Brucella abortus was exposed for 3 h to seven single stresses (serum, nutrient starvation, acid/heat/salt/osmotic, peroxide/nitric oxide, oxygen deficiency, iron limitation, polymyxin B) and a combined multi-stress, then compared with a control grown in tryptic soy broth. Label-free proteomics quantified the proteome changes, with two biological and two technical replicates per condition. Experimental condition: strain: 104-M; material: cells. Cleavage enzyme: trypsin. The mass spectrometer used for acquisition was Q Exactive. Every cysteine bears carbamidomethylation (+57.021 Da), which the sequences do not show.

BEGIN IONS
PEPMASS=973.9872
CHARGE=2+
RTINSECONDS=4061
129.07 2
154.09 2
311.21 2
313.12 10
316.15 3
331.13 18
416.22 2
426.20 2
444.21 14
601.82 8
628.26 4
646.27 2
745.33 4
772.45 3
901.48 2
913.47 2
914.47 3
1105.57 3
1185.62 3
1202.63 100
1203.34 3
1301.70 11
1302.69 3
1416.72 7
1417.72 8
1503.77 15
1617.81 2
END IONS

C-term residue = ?
R, that is, arginine.

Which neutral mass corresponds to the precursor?
Using (m/z − 1.00728) × 2, the mass is 1945.960 Da.

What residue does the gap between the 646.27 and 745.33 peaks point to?
Gap 99.06: valine (V), residue mass 99.07.

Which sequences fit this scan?
DSQLSDVPGFESFHLLR 99%

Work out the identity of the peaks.
313.12 → b3-H2O
316.15 → int(LSD)
331.13 → b3
426.20 → b4-H2O
444.21 → b4
601.82 → y10 2+
628.26 → b6-H2O
646.27 → b6
745.33 → b7
772.45 → y6
901.48 → y7
1105.57 → y9
1185.62 → y10-NH3
1202.63 → y10
1301.70 → y11
1416.72 → y12
1417.72 → y12 M+1
1503.77 → y13